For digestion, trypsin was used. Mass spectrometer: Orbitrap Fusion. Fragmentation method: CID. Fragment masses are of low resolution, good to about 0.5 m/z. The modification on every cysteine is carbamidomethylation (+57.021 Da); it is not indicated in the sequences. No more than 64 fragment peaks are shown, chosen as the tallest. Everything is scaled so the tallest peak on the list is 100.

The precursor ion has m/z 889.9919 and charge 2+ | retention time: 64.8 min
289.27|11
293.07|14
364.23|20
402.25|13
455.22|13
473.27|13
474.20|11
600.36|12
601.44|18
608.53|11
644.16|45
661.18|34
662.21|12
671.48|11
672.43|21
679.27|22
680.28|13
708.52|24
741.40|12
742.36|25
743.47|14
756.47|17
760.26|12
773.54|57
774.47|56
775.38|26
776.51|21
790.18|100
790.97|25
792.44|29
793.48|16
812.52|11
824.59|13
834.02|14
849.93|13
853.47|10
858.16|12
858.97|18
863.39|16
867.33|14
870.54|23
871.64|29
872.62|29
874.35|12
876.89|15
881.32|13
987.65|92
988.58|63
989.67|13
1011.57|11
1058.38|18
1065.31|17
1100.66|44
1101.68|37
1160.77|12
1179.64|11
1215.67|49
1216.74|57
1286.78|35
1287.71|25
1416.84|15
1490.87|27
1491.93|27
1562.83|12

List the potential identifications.
SLYEADLVDTAKAIAAK - 0.99

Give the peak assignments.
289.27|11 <y3>
293.07|14 <n/a>
364.23|20 <b3>
402.25|13 <y4>
455.22|13 <n/a>
473.27|13 <y5>
474.20|11 <n/a>
600.36|12 <n/a>
601.44|18 <y6>
608.53|11 <y12 2+>
644.16|45 <y13 2+>
661.18|34 <n/a>
662.21|12 <n/a>
671.48|11 <n/a>
672.43|21 <y7>
679.27|22 <b6>
680.28|13 <n/a>
708.52|24 <y14 2+>
741.40|12 <n/a>
742.36|25 <n/a>
743.47|14 <n/a>
756.47|17 <y8-NH3>
760.26|12 <n/a>
773.54|57 <y8>
774.47|56 <n/a>
775.38|26 <n/a>
776.51|21 <n/a>
790.18|100 <y15 2+>
790.97|25 <n/a>
792.44|29 <b7>
793.48|16 <b7 iso1>
812.52|11 <n/a>
824.59|13 <n/a>
834.02|14 <n/a>
849.93|13 <n/a>
853.47|10 <n/a>
858.16|12 <n/a>
858.97|18 <n/a>
863.39|16 <n/a>
867.33|14 <n/a>
870.54|23 <y9-H2O>
871.64|29 <n/a>
872.62|29 <n/a>
874.35|12 <n/a>
876.89|15 <n/a>
881.32|13 <n/a>
987.65|92 <y10>
988.58|63 <y10 iso1>
989.67|13 <n/a>
1011.57|11 <n/a>
1058.38|18 <n/a>
1065.31|17 <n/a>
1100.66|44 <y11>
1101.68|37 <y11 iso1>
1160.77|12 <n/a>
1179.64|11 <n/a>
1215.67|49 <y12>
1216.74|57 <n/a>
1286.78|35 <y13>
1287.71|25 <y13 iso1>
1416.84|15 <n/a>
1490.87|27 <b14>
1491.93|27 <b14 iso1>
1562.83|12 <n/a>

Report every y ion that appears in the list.
y3, y4, y5, y6, y7, y8, y10, y11, y12, y13, y14 and y15.